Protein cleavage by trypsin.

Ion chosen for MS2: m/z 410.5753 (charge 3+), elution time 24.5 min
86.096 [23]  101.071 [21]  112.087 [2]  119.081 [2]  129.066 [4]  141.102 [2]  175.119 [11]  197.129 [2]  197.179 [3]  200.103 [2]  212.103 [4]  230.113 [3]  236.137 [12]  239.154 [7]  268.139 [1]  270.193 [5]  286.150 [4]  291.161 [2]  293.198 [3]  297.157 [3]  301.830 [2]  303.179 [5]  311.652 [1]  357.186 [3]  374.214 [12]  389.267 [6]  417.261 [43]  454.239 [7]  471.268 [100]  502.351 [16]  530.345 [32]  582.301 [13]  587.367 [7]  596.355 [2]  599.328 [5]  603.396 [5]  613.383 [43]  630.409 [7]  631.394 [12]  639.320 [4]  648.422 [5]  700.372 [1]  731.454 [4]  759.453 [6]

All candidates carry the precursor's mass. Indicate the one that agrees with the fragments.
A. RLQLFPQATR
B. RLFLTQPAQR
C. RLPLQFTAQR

B. b and y ions matched in the spectrum: 2 for A, 12 for B and 4 for C.

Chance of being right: 99%
Labelled peaks: 175.119 (y1) | 303.179 (y2) | 374.214 (y3) | 471.268 (y4) | 236.137 (y4^2) | 599.328 (y5) | 700.372 (y6) | 270.193 (b2) | 417.261 (b3) | 530.345 (b4) | 631.394 (b5) | 759.453 (b6) | 286.150 (y2-NH3) | 357.186 (y3-NH3) | 454.239 (y4-NH3) | 582.301 (y5-NH3) | 613.383 (b5-H2O) | 389.267 (a3) | 502.351 (a4) | 603.396 (a5) | 731.454 (a6) | 200.103 (internal AQ) | 212.103 (internal TQ-H2O) | 230.113 (internal TQ) | 297.157 (internal QPA) | 86.096 (immonium L/I) | 101.071 (immonium Q) | 112.087 (immonium R-NH3)